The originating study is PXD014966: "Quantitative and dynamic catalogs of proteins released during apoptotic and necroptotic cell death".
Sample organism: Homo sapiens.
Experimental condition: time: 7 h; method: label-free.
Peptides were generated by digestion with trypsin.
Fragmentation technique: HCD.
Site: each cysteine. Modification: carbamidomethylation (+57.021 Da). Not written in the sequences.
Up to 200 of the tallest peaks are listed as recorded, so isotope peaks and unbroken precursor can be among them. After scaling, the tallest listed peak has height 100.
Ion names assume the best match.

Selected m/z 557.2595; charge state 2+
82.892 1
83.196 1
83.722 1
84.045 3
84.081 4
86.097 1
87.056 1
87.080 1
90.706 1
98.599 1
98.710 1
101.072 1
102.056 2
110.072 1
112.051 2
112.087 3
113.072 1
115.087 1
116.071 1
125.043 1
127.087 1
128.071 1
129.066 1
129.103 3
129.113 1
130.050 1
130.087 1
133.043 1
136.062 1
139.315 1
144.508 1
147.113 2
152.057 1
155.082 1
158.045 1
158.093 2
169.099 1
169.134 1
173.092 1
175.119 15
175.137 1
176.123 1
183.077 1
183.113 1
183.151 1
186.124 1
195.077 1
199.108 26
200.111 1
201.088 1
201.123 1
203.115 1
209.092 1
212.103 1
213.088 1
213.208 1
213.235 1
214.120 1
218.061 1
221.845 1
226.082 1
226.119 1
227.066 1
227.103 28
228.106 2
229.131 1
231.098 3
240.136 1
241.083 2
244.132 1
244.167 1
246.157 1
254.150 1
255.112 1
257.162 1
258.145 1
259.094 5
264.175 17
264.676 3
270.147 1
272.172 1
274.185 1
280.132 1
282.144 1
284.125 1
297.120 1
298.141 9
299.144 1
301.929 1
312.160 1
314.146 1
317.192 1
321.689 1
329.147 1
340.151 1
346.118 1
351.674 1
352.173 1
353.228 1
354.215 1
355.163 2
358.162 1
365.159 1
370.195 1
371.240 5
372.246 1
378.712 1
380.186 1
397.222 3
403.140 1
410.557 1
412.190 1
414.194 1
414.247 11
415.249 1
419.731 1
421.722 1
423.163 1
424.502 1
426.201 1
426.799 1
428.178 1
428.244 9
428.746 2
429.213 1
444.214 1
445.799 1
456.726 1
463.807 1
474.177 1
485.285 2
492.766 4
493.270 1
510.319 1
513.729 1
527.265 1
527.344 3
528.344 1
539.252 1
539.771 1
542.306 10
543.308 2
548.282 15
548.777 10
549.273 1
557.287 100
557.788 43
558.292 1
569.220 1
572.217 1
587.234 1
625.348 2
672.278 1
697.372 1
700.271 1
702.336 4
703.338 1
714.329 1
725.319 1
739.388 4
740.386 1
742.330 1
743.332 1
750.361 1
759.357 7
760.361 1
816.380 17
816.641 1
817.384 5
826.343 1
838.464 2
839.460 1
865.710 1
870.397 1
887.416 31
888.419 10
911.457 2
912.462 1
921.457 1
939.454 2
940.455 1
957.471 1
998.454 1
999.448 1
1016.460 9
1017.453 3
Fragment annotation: {"887.416": "y10", "227.103": "b2", "199.108": "a2", "816.380": "y9", "175.119": "y1", "414.247": "y4", "888.419": "y10 M+1", "542.306": "y6", "298.141": "b3", "1016.460": "y11", "759.357": "y8", "817.384": "y9 M+1", "702.336": "y7", "397.222": "y4-NH3", "84.045": "E-H2O immonium", "112.087": "R-NH3 immonium", "102.056": "E immonium", "228.106": "b2 M+1", "543.308": "y6 M+1", "485.285": "y5", "158.093": "y1-NH3", "355.163": "b4", "200.111": "a2 M+1", "760.361": "y8 M+1", "173.092": "int. EA-CO", "998.454": "y11-H2O", "351.674": "y7^2+", "415.249": "y4 M+1", "246.157": "y2", "201.088": "int. EA", "870.397": "y10-NH3", "299.144": "b3 M+1", "101.072": "int. AG-CO", "133.043": "C(cam) immonium", "240.136": "int. APA", "700.271": "b8", "176.123": "y1 M+1", "226.119": "int. GAP", "703.338": "y7 M+1", "218.061": "int. GC", "346.118": "int. AGGC", "229.131": "y2-NH3", "672.278": "a8", "742.330": "y8-NH3", "183.077": "int. EA-H2O", "129.113": "R immonium", "572.217": "b6", "270.147": "a3", "209.092": "b2-H2O", "444.214": "y10^2+", "169.099": "int. AP", "280.132": "b3-H2O", "317.192": "y3", "380.186": "y8^2+", "129.066": "int. AG", "352.173": "y7^2+ M+1"}
Best candidate: PEAGGCGAPAAR, 99%
Molecular formula: C44H72N16O16S; Monoisotopic mass: 1112.5033 Da; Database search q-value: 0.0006; Protein match: TBC1 domain family member 4 (TBC1D4, O60343); Stretches of unproven order: none